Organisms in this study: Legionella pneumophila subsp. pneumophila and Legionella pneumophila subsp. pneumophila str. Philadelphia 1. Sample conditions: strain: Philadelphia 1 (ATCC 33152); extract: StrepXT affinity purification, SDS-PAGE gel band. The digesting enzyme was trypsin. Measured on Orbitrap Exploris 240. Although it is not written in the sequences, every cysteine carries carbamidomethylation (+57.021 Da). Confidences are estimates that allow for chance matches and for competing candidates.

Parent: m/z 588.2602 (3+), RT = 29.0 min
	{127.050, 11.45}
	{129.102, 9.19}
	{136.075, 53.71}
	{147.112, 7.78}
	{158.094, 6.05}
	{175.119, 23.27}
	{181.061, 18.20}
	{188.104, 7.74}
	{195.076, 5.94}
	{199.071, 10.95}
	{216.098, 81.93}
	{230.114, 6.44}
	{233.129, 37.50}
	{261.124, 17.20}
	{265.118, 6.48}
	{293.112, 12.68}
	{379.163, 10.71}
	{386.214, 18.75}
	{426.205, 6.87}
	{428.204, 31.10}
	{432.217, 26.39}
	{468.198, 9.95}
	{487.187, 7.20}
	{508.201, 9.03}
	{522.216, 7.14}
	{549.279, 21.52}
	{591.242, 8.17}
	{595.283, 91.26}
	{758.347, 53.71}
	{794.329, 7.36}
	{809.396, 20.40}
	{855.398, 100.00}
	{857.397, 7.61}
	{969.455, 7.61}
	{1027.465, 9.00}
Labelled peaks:
175.119 → y1 +R
432.217 → y4 +AS(fo)A
595.283 → y5 +Y
758.347 → y6 +Y
855.398 → y7 +P
428.204 → y7 2+
969.455 → y8 +N
216.098 → b2 +SQ
379.163 → b3 +Y
508.201 → b4 +E
794.329 → b7 +TQG
158.094 → y1-NH3
199.071 → b2-NH3
591.242 → b5-H2O
188.104 → a2
230.114 → int TQ
233.129 → int PY-CO
261.124 → int PY
265.118 → int YE-CO
293.112 → int YE
522.216 → int QYET
136.075 → Y immonium
Matches:
1. SQYETQGNPYYAS(fo)AR | 0.85
Chemical formula: C76H107N21O28; Precursor mass error: -0.4 ppm; Bonds covered: 9 of 14; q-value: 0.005; Protein match: Propionyl CoA carboxylase beta subunit (lpg1827, Q5ZUH1)